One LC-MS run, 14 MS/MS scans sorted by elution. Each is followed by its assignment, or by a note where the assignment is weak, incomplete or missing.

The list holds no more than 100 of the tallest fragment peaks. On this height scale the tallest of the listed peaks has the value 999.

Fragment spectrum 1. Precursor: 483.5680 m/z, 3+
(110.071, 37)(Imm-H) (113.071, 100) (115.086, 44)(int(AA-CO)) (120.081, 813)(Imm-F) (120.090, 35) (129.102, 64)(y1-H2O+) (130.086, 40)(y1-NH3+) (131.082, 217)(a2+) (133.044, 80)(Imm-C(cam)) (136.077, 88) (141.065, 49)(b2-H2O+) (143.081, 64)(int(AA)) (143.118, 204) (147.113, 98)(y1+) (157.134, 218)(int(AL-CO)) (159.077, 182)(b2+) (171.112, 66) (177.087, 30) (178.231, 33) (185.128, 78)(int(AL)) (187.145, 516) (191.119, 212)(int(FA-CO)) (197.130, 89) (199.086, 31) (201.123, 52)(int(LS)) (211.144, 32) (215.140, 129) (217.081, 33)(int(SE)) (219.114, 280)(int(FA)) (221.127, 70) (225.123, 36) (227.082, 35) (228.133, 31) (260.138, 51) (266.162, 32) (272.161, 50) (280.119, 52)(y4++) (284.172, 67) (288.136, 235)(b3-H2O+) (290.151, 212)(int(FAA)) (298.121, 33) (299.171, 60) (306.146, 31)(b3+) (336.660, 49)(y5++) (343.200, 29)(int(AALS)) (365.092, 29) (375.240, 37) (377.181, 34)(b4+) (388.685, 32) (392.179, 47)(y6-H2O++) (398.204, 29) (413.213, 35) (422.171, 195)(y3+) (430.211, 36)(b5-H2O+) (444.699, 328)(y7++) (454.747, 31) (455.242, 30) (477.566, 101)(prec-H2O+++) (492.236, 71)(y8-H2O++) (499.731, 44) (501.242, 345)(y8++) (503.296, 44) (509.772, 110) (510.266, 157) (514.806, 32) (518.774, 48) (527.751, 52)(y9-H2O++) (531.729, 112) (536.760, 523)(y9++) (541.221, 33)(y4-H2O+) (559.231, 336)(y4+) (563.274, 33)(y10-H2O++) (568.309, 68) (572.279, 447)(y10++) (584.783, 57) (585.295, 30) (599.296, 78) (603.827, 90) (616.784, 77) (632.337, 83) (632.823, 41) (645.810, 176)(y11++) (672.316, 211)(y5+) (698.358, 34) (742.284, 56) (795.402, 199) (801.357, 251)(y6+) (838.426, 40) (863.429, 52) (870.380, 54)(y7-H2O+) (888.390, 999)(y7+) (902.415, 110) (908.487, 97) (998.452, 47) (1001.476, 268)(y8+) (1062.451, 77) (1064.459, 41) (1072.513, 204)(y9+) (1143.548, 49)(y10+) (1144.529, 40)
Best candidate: GTFAALSELHC[+57.0215]DK
Conf.: 99%
Runners-up: none
Mods: carbamidomethylation on C11
Share of listed intensity explained: 67%
Observed mass: 1447.682 Da
Likely co-fragmented peptide: TLGLC[+57.0215]GM[+15.9949]VWEHK (3+), giving b2+ = 215.140, b3+ = 272.161, y2+ = 284.172, y3+ = 413.213, y4+ = 599.296, y8+ = 1062.451

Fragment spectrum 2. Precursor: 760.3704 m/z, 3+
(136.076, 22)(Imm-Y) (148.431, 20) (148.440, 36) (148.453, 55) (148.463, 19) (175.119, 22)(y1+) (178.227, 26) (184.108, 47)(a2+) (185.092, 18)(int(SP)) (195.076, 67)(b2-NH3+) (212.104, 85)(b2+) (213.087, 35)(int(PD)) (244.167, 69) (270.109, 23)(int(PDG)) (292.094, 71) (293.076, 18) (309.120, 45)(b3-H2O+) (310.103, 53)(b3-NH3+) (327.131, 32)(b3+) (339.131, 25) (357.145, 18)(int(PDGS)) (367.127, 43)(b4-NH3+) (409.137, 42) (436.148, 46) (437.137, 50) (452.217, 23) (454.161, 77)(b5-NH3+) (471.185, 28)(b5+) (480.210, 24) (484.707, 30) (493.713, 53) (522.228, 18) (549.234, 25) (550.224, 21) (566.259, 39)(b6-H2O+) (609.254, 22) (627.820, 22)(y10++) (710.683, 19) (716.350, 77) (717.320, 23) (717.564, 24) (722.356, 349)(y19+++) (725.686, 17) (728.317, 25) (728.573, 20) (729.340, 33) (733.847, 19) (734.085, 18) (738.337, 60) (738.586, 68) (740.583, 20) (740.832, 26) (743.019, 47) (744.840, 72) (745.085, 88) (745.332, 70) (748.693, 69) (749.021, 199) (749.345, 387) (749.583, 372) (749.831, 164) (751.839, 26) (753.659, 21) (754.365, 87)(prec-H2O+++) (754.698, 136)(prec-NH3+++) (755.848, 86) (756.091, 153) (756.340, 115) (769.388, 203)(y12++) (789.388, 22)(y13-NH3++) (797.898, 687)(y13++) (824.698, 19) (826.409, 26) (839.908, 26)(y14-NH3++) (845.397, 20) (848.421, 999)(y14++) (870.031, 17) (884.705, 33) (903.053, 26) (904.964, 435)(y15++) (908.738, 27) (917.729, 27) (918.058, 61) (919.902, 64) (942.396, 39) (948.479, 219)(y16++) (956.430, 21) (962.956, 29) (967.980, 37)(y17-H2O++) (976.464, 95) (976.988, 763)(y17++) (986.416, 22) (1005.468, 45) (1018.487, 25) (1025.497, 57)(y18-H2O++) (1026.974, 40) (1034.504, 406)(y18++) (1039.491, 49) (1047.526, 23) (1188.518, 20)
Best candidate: NPDGSITGPWC[+57.0215]YTTSPTLRR
Conf.: 90%
Runners-up: none
Mods: carbamidomethylation on C11
Share of listed intensity explained: 58%
Observed mass: 2278.089 Da

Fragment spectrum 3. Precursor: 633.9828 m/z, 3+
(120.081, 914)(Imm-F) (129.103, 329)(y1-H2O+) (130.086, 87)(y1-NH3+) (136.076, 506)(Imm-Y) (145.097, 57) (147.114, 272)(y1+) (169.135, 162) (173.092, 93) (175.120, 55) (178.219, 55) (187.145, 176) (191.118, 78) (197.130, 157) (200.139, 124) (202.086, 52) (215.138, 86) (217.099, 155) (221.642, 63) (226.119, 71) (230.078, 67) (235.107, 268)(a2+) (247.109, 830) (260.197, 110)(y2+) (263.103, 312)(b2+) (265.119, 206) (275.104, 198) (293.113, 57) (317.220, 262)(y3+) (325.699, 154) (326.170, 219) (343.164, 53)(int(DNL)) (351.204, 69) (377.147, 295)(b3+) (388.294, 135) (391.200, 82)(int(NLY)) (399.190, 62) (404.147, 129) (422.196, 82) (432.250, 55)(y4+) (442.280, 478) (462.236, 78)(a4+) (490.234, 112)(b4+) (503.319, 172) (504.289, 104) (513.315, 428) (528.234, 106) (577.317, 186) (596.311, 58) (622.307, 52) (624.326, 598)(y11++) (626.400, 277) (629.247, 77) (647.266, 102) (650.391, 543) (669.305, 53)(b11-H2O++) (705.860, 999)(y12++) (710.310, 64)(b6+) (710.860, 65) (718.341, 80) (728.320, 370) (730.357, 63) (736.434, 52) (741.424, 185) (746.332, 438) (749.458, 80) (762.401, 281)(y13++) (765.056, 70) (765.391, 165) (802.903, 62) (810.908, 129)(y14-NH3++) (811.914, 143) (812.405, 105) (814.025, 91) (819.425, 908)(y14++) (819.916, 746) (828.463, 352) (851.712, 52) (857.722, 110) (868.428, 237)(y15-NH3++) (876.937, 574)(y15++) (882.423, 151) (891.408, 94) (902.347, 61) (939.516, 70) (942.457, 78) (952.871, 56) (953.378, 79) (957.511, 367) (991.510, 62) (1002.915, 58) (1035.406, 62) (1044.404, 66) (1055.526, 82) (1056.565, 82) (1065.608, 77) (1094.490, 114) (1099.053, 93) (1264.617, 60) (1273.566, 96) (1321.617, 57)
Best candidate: FDNLYGC[+57.0215]RESLIDGIK
Conf.: 99%
Runners-up: none
Mods: carbamidomethylation on C7
Share of listed intensity explained: 40%
Observed mass: 1898.927 Da

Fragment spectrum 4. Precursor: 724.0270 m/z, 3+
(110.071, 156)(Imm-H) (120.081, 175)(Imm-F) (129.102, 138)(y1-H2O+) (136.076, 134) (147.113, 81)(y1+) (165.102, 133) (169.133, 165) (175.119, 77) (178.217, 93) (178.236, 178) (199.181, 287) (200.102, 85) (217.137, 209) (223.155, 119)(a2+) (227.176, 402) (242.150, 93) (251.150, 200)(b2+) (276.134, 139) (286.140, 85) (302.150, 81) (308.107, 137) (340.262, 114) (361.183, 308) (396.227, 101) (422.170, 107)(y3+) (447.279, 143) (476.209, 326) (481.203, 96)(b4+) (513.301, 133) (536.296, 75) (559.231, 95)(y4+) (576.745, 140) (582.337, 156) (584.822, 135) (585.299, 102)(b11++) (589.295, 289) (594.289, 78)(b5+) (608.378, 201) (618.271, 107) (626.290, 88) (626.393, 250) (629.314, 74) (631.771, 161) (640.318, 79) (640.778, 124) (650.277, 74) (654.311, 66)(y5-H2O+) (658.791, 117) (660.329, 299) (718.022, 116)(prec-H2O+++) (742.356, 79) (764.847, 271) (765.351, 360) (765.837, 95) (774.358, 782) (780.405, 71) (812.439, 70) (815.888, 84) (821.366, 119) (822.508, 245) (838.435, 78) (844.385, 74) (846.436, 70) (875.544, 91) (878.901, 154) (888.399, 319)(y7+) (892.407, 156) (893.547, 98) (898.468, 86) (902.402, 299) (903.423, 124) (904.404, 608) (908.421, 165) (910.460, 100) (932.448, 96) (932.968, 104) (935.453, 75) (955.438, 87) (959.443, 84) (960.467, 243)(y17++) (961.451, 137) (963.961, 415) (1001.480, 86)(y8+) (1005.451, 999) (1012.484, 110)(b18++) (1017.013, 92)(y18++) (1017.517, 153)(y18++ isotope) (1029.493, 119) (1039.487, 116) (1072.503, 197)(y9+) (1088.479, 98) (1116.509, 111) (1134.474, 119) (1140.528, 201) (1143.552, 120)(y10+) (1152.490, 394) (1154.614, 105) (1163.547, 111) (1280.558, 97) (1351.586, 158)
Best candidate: HLDDLKGTFAALSELHC[+57.0215]DK
Conf.: 99%
Runners-up: none
Mods: carbamidomethylation on C17
Share of listed intensity explained: 17%
Observed mass: 2169.059 Da

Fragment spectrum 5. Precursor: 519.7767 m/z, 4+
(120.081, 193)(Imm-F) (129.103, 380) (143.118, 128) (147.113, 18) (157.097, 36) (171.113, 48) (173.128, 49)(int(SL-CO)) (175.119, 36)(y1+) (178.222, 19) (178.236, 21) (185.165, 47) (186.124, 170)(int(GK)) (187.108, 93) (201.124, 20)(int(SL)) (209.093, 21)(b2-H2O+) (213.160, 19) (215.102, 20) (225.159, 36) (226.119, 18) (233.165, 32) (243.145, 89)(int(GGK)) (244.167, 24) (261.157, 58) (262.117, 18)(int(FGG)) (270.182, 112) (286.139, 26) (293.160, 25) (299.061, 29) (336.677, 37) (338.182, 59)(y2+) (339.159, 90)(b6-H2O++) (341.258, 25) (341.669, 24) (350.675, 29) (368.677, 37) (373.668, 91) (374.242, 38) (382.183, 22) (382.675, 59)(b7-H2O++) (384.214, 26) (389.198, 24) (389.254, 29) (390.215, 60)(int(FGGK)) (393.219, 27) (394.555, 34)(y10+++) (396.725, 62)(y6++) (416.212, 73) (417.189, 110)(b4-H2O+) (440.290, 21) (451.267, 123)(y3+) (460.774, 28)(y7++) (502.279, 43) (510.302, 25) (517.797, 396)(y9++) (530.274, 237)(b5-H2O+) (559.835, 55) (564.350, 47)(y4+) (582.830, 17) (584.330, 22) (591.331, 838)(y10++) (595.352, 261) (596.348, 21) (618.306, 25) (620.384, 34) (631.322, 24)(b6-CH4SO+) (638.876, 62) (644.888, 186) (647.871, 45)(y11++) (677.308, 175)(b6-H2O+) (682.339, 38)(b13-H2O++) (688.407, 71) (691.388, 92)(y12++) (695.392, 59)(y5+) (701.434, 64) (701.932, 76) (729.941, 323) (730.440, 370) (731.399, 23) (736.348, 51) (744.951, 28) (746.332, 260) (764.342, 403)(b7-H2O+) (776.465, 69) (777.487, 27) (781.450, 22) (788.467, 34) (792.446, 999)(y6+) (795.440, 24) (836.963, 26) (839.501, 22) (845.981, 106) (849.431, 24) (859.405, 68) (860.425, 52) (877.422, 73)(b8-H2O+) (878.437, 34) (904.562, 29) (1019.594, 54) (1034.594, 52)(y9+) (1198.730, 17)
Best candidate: EPAHLM[+15.9949]SLFGGKPMIIYR
Conf.: 99%
Runners-up: none
Mods: oxidation on M6
Share of listed intensity explained: 52%
Observed mass: 2075.078 Da
Likely co-fragmented peptide: VGLVAVDKGVFVLNK (3+), giving y1+ = 147.113, b2+ = 157.097, y2+ = 261.157, b3+ = 270.182, y3+ = 374.242, b5+ = 440.290, y7+ = 776.465, b9+ = 839.501, y8+ = 904.562, y9+ = 1019.594

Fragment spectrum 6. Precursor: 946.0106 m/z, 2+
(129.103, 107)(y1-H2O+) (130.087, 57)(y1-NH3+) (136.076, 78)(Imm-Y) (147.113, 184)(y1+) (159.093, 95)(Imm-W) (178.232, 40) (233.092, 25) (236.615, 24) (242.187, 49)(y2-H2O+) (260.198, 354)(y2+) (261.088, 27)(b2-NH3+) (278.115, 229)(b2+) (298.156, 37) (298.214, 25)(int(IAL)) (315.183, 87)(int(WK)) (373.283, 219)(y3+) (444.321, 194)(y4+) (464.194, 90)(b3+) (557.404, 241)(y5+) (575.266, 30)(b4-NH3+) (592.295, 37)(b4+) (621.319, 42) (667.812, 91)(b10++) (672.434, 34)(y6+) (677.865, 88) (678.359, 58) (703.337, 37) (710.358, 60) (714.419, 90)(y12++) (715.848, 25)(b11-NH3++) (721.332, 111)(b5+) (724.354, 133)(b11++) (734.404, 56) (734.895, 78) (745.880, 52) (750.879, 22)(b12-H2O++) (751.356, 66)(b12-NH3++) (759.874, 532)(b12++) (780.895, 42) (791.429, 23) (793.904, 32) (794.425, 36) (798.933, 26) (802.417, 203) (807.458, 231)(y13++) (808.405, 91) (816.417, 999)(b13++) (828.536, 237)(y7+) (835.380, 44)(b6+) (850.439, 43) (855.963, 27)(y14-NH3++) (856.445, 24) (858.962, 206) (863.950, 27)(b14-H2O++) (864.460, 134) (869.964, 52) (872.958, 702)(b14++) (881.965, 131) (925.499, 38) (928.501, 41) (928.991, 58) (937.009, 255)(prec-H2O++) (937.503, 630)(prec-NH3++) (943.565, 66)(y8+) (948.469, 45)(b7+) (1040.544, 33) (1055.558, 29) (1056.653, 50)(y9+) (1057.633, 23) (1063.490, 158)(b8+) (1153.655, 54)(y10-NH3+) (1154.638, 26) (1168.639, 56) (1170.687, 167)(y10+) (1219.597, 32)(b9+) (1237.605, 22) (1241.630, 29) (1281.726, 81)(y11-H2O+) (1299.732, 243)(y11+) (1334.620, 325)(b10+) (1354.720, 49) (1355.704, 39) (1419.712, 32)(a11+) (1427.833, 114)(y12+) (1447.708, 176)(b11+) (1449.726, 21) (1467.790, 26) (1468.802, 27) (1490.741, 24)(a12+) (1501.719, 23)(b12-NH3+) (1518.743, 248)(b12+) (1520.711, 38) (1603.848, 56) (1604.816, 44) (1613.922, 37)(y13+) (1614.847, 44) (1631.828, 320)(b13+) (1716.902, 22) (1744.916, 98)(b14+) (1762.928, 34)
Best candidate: YNWKENLDRDIALLK
Conf.: 99%
Runners-up: none
Mods: none
Share of listed intensity explained: 78%
Observed mass: 1890.007 Da

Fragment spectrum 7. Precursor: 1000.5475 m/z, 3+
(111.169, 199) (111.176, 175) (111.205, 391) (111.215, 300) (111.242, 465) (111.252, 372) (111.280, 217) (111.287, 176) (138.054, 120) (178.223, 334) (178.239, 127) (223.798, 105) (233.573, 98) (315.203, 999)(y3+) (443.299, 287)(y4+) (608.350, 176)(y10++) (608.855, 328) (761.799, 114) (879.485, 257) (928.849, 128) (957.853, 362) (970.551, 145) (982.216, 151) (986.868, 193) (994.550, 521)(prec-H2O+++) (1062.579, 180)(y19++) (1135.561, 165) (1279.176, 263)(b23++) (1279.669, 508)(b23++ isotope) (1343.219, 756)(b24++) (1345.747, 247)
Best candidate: LTGMAFRVPTPNVSVVDLTC[+57.0215]RLEKPAK
Conf.: 60%
Runners-up: other (40%)
Observed mass: 2998.621 Da

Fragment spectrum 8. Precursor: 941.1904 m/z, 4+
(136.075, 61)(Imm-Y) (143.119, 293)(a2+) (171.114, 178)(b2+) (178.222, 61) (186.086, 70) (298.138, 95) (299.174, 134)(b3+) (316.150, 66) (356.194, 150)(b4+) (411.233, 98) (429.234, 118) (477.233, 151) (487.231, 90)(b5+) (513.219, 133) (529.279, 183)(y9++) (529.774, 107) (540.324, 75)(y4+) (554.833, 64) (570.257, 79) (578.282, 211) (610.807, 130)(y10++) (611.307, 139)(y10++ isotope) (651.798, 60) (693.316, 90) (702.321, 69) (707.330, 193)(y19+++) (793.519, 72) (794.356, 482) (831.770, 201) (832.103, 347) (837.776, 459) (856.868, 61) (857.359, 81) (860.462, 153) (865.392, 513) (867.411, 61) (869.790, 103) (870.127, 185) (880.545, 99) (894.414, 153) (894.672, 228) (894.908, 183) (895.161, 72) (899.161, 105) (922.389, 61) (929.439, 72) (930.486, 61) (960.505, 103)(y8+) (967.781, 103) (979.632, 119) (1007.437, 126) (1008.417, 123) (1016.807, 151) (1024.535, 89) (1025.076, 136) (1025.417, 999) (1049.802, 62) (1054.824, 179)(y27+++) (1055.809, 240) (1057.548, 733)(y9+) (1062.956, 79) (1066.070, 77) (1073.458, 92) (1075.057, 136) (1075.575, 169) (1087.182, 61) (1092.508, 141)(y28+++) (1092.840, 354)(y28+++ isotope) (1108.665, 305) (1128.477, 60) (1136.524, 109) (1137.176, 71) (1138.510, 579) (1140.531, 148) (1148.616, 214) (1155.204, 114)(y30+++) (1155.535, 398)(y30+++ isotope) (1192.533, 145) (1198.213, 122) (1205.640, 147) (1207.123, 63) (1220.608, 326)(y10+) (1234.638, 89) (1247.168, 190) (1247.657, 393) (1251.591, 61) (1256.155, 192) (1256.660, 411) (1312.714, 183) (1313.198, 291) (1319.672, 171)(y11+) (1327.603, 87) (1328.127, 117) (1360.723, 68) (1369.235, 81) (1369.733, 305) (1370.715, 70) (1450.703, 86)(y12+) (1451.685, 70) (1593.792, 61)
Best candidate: AVQGMLDFDYVC[+57.0215]SRDEPSVAAMVYPFTGDHKQK
Conf.: 90%
Runners-up: none
Mods: carbamidomethylation on C12
Share of listed intensity explained: 25%
Observed mass: 3760.732 Da
Likely co-fragmented peptide: DTVIKPLLVEPEGIEREETFNTLLC[+57.0215]ASETGGSEK (4+), giving b3+ = 316.150, b4+ = 429.234, y5+ = 477.233, y6+ = 578.282, y8+ = 794.356, y9+ = 865.392, y10+ = 1025.417, b10+ = 1108.665, y11+ = 1138.510, y12+ = 1251.591

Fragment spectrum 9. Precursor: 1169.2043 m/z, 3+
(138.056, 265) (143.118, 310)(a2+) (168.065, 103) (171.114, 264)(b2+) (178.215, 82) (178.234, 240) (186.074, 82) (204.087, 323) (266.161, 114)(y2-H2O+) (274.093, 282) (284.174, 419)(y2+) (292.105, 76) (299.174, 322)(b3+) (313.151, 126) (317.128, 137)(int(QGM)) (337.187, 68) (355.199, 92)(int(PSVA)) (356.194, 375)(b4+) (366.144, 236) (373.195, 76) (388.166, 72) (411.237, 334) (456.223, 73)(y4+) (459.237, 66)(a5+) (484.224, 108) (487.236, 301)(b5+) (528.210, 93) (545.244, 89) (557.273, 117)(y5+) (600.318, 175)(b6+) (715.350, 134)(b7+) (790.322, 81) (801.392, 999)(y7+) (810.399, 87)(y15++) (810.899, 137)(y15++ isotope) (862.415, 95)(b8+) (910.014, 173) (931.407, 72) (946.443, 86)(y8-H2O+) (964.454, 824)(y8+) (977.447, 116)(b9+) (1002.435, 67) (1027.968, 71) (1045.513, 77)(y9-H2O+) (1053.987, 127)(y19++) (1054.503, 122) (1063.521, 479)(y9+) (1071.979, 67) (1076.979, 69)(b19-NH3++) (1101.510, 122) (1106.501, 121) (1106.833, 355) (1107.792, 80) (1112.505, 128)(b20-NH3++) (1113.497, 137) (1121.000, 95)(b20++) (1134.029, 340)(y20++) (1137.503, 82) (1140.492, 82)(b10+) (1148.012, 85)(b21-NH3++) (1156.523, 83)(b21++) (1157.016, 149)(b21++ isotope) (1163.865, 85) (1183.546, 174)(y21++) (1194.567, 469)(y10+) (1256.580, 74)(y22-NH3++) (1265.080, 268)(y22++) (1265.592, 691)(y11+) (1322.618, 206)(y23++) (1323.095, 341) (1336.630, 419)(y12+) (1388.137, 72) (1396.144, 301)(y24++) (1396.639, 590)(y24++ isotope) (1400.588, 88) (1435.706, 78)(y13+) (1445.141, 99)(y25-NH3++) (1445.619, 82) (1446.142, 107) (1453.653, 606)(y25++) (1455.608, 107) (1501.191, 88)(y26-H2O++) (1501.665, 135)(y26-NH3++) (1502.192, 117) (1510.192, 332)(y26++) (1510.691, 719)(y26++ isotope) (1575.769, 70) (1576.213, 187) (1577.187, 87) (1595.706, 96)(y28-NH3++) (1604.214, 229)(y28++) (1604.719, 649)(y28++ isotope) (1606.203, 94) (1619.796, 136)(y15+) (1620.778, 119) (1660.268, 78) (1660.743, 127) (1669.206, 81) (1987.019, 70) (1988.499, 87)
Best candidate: AVQGMLDFDYVC[+57.0215]SRDEPSVAAMVYPFTGDHK
Conf.: 99%
Runners-up: none
Mods: carbamidomethylation on C12
Share of listed intensity explained: 68%
Observed mass: 3504.591 Da

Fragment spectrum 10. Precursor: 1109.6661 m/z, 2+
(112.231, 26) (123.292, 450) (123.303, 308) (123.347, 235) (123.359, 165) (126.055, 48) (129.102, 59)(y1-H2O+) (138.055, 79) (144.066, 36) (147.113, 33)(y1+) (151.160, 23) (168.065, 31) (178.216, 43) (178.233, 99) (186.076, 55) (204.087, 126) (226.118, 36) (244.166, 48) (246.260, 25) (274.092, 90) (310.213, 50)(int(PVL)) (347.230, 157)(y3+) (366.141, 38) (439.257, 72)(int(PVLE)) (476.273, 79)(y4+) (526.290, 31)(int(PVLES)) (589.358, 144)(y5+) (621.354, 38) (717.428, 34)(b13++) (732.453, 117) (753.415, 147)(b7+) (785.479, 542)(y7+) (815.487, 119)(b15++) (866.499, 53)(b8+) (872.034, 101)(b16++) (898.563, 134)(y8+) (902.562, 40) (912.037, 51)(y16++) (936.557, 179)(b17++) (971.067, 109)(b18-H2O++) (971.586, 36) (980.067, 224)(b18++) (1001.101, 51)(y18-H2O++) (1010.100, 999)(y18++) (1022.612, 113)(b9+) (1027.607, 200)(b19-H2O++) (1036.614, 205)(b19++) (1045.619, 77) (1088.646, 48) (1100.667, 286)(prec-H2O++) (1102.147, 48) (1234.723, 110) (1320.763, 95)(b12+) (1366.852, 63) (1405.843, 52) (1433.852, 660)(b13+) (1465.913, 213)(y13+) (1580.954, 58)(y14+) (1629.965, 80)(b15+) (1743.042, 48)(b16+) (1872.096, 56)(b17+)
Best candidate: AKPVLEDLRQGLLPVLESLK
Conf.: 98%
Runners-up: none
Mods: none
Share of listed intensity explained: 68%
Observed mass: 2217.318 Da

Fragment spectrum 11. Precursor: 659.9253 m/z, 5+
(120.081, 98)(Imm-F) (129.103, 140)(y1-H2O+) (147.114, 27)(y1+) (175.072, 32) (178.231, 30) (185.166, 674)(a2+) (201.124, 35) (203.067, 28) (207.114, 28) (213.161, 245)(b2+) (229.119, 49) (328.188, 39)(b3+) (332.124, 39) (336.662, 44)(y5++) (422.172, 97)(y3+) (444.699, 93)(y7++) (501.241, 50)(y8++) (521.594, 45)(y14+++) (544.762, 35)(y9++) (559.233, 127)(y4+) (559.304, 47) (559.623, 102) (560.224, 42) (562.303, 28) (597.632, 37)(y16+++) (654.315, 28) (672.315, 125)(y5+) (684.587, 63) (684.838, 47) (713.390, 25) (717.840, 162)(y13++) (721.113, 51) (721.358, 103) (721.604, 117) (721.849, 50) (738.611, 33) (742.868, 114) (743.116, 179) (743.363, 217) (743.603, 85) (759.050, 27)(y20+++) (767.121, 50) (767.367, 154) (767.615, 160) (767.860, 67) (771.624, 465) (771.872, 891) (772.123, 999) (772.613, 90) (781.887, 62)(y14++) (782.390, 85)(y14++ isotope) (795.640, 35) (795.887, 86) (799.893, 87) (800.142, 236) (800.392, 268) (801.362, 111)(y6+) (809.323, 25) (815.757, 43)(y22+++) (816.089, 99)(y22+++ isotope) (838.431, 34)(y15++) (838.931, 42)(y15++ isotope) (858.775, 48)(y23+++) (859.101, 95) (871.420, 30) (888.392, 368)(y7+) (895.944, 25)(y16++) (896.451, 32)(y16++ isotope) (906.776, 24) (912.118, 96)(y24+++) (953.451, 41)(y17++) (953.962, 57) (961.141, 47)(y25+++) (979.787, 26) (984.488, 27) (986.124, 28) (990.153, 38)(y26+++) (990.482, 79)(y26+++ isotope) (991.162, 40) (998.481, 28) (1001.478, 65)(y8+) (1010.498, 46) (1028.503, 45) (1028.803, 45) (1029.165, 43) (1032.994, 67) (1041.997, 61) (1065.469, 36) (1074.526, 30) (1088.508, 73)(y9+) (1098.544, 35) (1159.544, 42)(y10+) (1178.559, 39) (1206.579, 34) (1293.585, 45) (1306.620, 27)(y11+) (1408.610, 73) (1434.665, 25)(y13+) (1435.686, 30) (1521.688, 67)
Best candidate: VLDSFC[+57.0215]EGLKQLDDLKGAFASLSELHC[+57.0215]DK
Conf.: 99%
Runners-up: none
Mods: carbamidomethylation on C6 and carbamidomethylation on C27
Share of listed intensity explained: 36%
Observed mass: 3294.590 Da

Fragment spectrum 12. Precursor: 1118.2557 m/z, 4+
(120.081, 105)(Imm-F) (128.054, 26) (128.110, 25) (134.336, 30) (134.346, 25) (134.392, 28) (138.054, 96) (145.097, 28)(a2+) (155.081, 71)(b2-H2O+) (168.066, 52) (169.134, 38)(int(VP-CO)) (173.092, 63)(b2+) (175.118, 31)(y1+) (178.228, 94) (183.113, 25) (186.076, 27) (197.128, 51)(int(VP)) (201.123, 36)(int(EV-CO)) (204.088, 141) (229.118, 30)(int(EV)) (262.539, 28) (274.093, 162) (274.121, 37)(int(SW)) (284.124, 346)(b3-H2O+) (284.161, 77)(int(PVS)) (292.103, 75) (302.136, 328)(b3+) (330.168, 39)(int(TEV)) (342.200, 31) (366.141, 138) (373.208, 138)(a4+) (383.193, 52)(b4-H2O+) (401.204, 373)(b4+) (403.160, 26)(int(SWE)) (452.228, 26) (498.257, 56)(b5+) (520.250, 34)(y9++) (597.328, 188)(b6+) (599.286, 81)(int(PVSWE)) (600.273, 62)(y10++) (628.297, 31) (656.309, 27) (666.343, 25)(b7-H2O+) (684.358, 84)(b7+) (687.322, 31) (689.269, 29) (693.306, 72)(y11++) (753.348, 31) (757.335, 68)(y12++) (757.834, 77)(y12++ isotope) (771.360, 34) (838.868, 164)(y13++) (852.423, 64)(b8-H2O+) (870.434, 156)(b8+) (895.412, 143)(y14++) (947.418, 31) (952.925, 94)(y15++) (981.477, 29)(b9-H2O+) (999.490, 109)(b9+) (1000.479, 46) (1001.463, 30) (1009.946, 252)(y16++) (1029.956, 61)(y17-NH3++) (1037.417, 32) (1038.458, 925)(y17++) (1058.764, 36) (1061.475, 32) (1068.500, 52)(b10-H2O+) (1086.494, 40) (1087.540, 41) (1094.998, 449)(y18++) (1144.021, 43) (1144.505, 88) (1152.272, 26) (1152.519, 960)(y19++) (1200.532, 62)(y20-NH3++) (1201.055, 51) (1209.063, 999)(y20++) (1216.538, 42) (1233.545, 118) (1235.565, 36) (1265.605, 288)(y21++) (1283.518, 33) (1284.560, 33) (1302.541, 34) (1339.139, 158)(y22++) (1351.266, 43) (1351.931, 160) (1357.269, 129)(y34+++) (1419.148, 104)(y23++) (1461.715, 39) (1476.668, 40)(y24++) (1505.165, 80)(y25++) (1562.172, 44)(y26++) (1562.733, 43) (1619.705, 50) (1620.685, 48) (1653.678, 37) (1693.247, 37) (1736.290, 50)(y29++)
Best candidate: ATEVPVSWESFNNGDC[+57.0215]FILDLGNDIYQWC[+57.0215]GSSSNRFER
Conf.: 99%
Runners-up: none
Mods: carbamidomethylation on C16 and carbamidomethylation on C29
Share of listed intensity explained: 77%
Observed mass: 4468.994 Da

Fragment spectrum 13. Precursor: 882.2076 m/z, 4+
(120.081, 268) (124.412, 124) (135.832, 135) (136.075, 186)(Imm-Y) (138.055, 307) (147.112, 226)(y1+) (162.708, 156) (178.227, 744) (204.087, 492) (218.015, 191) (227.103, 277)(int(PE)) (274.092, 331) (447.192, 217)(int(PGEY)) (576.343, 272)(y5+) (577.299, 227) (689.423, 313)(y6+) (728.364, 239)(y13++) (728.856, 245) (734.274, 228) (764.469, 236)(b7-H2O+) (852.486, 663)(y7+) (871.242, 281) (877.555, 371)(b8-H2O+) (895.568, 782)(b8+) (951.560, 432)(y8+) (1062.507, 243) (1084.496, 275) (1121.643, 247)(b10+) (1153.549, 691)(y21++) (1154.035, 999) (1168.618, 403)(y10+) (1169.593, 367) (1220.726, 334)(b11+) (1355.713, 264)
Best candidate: LLLQQVSLPEVPGEYSMSVTGEGC[+57.0215]VYLQTSLK
Conf.: 90%
Runners-up: none
Mods: carbamidomethylation on C24
Share of listed intensity explained: 50%
Observed mass: 3524.801 Da

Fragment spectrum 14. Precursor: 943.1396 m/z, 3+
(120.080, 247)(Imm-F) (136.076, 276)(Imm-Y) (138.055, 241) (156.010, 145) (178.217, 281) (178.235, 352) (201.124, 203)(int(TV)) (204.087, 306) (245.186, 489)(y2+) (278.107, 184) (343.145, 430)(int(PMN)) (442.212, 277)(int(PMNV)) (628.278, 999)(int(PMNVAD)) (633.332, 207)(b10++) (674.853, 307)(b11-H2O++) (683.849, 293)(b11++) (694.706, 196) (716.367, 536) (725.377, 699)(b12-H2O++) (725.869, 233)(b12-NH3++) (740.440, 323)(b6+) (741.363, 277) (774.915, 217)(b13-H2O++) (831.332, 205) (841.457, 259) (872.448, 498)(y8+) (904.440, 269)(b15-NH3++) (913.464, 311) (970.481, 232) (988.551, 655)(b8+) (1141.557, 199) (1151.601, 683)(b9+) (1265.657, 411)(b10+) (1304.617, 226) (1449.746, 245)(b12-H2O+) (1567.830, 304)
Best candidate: ILRDIETFYNTTVEEMPMNVADLI
Conf.: 90%
Runners-up: none
Mods: none
Share of listed intensity explained: 65%
Observed mass: 2826.397 Da

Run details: organism=Mus musculus. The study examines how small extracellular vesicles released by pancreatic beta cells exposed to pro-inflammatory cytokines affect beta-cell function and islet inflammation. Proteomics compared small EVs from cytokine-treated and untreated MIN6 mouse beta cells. Recorded for this sample: strain: MIN6; material: small extracellular vesicles from beta cells; treatment: pro-inflammatory cytokines. Proteins were cut into peptides with trypsin. For these measurements the instrument was Orbitrap Fusion Lumos and fragmentation was done by HCD.